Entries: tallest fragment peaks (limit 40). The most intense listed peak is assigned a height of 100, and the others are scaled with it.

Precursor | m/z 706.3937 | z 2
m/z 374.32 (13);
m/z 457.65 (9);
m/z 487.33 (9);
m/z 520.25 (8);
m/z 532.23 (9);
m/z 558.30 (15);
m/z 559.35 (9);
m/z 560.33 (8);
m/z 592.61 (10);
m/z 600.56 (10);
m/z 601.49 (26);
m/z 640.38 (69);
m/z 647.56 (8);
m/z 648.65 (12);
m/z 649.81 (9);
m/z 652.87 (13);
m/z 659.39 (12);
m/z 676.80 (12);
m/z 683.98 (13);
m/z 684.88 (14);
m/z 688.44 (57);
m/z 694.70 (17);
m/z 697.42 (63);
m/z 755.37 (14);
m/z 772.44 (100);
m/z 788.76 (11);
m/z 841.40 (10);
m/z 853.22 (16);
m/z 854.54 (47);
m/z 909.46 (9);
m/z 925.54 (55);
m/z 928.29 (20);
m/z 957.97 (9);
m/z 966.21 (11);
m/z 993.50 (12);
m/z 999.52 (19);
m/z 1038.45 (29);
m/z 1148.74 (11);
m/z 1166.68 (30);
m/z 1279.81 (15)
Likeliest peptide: LDLAAGVDVAIQLN
Conf.: 0.99
Modifications: none; Formula: C62H106N16O21; Calculated monoisotopic mass: 1410.7718 Da; Explained intensity: 55%; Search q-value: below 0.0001; Observed mass: 1410.773 Da; Order taken from the database: L1-A4, A5-V7
Peak annotations: 374.32 is y3+, 487.33 is y4+, 558.30 is y5+, 640.38 is b7+, 697.42 is p-H2O++, 755.37 is b8+, 772.44 is y7+, 854.54 is b9+, 925.54 is b10+, 999.52 is y10+, 1148.74 is b12-H2O+, 1166.68 is b12+, 1279.81 is b13+

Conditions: The study's record names Bathymodiolus thermophilus and Bathymodiolus azoricus. The sample: material: gill tissue. Digestion: trypsin. Fragments were measured at unit resolution, so match them within 0.5 m/z.